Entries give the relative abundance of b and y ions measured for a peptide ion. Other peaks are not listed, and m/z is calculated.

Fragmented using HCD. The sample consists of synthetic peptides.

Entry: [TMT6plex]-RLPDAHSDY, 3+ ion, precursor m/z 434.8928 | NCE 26
<pre>
* 182.081, 0.271 <y1+>
* 193.639, 0.017 <b1++>
* 297.108, 0.153 <y2+>
* 356.221, 0.288 <b4++>
* 384.140, 0.034 <y3+>
* 391.740, 0.153 <b5++>
* 460.269, 0.763 <b6++>
* 503.785, 0.254 <b7++>
* 561.299, 1.000 <b8++>
* 592.236, 0.017 <y5+>
* 711.435, 0.068 <b4+>
* 782.472, 0.068 <b5+>
</pre>

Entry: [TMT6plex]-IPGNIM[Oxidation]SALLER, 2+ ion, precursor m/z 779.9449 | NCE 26
<pre>
* 175.119, 0.079 <y1+>
* 343.254, 1.000 <b1+>
* 608.821, 0.237 <y11++>
* 1216.635, 0.737 <y11+>
* 1384.771, 0.053 <b11+>
</pre>

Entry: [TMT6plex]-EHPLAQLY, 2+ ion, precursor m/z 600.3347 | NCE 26
<pre>
* 182.081, 0.030 <y1+>
* 295.165, 0.060 <y2+>
* 353.708, 0.070 <b4++>
* 359.213, 0.010 <b1+>
* 389.226, 0.190 <b5++>
* 423.224, 0.020 <y3+>
* 453.256, 1.000 <b6++>
* 494.261, 0.010 <y4+>
* 496.272, 0.170 <b2+>
* 509.798, 0.330 <b7++>
* 593.324, 0.010 <b3+>
* 704.398, 0.050 <y6+>
* 706.409, 0.130 <b4+>
* 777.446, 0.160 <b5+>
* 905.504, 0.100 <b6+>
</pre>

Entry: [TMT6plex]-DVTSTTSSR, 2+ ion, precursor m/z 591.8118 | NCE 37
<pre>
* 175.119, 1.000 <y1+>
* 345.197, 0.550 <b1+>
* 444.266, 0.190 <b2+>
* 545.313, 0.200 <b3+>
* 632.345, 0.230 <b4+>
* 733.393, 0.250 <b5+>
* 739.358, 0.380 <y7+>
* 834.441, 0.280 <b6+>
* 838.427, 0.900 <y8+>
* 921.473, 0.160 <b7+>
* 1008.505, 0.250 <b8+>
</pre>

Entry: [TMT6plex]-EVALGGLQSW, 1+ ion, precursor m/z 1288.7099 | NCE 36
<pre>
* 205.097, 0.020 <y1+>
* 292.129, 0.020 <y2+>
* 359.213, 0.630 <b1+>
* 458.281, 0.670 <b2+>
* 529.318, 1.000 <b3+>
* 642.402, 0.350 <b4+>
* 699.424, 0.320 <b5+>
* 756.445, 0.500 <b6+>
* 869.529, 0.140 <b7+>
* 997.588, 0.080 <b8+>
* 1084.620, 0.020 <b9+>
</pre>

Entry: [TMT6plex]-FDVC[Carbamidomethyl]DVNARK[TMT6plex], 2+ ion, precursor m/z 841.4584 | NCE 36
<pre>
* 376.276, 1.000 <y1+>
* 377.239, 0.150 <b1+>
* 408.766, 0.140 <y5++>
* 492.266, 0.550 <b2+>
* 532.377, 0.050 <y2+>
* 546.295, 0.030 <y7++>
* 591.334, 0.130 <b3+>
* 595.829, 0.250 <y8++>
* 603.414, 0.030 <y3+>
* 653.824, 0.080 <b9++>
* 717.457, 0.060 <y4+>
* 751.365, 0.070 <b4+>
* 816.525, 0.490 <y5+>
* 866.392, 0.360 <b5+>
* 931.552, 0.060 <y6+>
* 965.460, 0.070 <b6+>
* 1079.503, 0.060 <b7+>
* 1091.583, 0.150 <y7+>
* 1150.540, 0.040 <b8+>
* 1190.651, 0.390 <y8+>
* 1305.678, 0.170 <y9+>
* 1306.641, 0.130 <b9+>
</pre>

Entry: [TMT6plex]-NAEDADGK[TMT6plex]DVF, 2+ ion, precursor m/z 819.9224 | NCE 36
<pre>
* 344.213, 0.310 <b1+>
* 415.250, 0.160 <b2+>
* 544.293, 0.240 <b3+>
* 630.335, 0.080 <b8++>
* 659.320, 0.700 <b4+>
* 687.849, 1.000 <b9++>
* 730.357, 0.140 <b5+>
* 737.383, 0.160 <b10++>
* 794.461, 0.720 <y5+>
* 845.384, 0.790 <b6+>
* 902.405, 0.070 <b7+>
* 909.488, 0.110 <y6+>
* 980.525, 0.400 <y7+>
* 1095.552, 0.120 <y8+>
* 1224.595, 0.060 <y9+>
* 1295.632, 0.120 <y10+>
</pre>

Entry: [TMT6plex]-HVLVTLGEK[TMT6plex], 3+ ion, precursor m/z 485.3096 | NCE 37
<pre>
* 184.118, 0.010 <b1++>
* 233.652, 0.080 <b2++>
* 290.194, 0.220 <b3++>
* 339.729, 0.080 <b4++>
* 367.229, 0.400 <b1+>
* 376.276, 0.330 <y1+>
* 390.252, 0.050 <b5++>
* 466.298, 0.750 <b2+>
* 505.318, 0.180 <y2+>
* 562.340, 1.000 <y3+>
* 579.382, 0.640 <b3+>
* 675.424, 0.220 <y4+>
* 678.450, 0.190 <b4+>
* 776.472, 0.170 <y5+>
* 779.498, 0.090 <b5+>
* 875.540, 0.030 <y6+>
</pre>